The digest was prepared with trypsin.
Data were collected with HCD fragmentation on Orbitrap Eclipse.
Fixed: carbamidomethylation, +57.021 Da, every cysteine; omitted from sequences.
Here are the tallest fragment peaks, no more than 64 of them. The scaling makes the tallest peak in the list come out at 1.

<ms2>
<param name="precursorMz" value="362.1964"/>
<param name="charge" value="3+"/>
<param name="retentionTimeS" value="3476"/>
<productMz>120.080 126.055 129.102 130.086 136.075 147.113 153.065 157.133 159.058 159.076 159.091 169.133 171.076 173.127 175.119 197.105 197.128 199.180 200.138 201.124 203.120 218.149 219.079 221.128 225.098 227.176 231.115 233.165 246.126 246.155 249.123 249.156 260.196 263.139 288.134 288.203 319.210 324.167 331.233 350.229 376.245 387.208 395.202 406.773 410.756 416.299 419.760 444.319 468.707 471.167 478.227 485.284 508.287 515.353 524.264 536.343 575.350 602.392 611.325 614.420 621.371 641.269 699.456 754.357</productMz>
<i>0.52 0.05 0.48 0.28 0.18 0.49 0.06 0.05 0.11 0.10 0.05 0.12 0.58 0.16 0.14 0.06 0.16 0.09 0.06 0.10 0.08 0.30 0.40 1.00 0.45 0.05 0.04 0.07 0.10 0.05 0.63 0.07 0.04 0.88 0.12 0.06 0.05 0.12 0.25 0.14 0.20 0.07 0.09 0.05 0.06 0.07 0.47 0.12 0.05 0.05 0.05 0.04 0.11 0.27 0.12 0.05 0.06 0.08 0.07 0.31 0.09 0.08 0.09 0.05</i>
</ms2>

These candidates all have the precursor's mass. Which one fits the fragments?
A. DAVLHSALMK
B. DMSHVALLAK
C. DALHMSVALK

B

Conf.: confident
Fragment ions: [(147.113, "y1 +K"), (218.149, "y2 +A"), (331.233, "y3 +L"), (444.319, "y4 +L"), (515.353, "y5 +A"), (614.420, "y6 +V"), (376.245, "y7++ +H"), (419.760, "y8++ +S"), (485.284, "y9++ +M"), (471.167, "b4"), (641.269, "b6 +VA"), (754.357, "b7 +L"), (129.102, "y1-H2O"), (130.086, "y1-NH3"), (200.138, "y2-H2O"), (201.124, "y2-NH3"), (410.756, "y8-H2O++"), (219.079, "a2"), (324.167, "int SHV"), (395.202, "int SHVA")]